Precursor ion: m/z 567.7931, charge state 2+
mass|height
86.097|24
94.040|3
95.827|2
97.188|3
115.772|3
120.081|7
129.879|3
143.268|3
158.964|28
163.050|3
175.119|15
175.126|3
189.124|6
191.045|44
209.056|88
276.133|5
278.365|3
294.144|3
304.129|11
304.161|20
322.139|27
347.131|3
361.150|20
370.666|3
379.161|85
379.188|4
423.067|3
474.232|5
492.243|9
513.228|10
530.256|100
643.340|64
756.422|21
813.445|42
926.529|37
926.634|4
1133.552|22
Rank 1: EGIGLLPEER and a sodium ion in place of a proton (+21.982 Da), position not fixed by the fragments - strong, 90%
From protein: Uncharacterized protein (NCAV_0488, A0A2K5APV6)
Position in protein: 74-83
Species: Candidatus Nitrosocaldus
Fragment assignments: immonium L/I at 86.097 | y1 at 175.119 | b2-H2O at 191.045 | b2 at 209.056 | a3 at 294.144 | b3-H2O at 304.129 | y2 at 304.161 | b3 at 322.139 | b4-H2O at 361.150 | b4 at 379.161 | b5-H2O at 474.232 | b5 at 492.243 | y4-NH3 at 513.228 | y4 at 530.256 | y5 at 643.340 | y6 at 756.422 | y7 at 813.445 | y8 at 926.529

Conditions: Species of origin: Candidatus Nitrosocaldus cavascurensis. The protein sample was treated with trypsin for digestion. Instrument = Q Exactive HF. The software merged each recognised isotope cluster into one peak at charge 1.